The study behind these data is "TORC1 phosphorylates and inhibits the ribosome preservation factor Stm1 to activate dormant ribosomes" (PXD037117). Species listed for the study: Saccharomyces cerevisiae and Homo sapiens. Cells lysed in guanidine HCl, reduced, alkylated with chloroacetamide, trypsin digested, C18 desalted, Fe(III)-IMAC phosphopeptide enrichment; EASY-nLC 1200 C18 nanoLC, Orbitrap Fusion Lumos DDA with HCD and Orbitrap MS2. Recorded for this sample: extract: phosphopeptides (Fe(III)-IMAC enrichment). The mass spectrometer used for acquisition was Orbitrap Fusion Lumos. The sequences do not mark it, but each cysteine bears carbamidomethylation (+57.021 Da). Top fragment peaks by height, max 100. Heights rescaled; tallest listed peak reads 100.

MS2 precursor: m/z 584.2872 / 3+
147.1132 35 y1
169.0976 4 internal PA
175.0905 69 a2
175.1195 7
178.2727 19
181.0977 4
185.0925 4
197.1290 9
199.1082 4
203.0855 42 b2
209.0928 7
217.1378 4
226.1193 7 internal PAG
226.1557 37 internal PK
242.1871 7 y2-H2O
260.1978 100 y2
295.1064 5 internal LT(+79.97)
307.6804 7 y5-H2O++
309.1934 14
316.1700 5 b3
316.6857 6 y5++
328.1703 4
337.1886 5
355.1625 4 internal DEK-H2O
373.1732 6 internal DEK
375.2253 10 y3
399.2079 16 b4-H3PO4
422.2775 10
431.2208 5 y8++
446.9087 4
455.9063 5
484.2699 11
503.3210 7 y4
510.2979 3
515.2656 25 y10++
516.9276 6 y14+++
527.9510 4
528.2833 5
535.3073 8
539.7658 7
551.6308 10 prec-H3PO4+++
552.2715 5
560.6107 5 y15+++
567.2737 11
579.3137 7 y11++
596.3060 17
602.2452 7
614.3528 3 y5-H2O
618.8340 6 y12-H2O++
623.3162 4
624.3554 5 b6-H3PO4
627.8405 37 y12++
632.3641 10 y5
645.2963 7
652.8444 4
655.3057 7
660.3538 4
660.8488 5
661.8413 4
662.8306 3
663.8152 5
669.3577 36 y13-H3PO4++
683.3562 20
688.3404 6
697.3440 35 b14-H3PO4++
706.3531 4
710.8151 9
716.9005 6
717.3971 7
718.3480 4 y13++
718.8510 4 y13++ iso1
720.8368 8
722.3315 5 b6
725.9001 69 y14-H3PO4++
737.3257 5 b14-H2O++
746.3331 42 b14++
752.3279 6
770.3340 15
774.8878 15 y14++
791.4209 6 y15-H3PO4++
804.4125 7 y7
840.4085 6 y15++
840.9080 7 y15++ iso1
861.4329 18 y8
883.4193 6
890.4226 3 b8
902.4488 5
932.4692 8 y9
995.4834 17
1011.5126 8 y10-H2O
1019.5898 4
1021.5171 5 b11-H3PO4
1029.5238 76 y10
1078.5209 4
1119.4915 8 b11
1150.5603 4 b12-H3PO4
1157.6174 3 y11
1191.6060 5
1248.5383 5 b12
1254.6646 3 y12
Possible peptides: {"AMLT(+79.97)PKPAGGDEKDIK": "almost certain"}
Mods: phosphorylation on T4; Error: +1.4 ppm; Intensity explained: 72%; Bonds covered: 14 of 15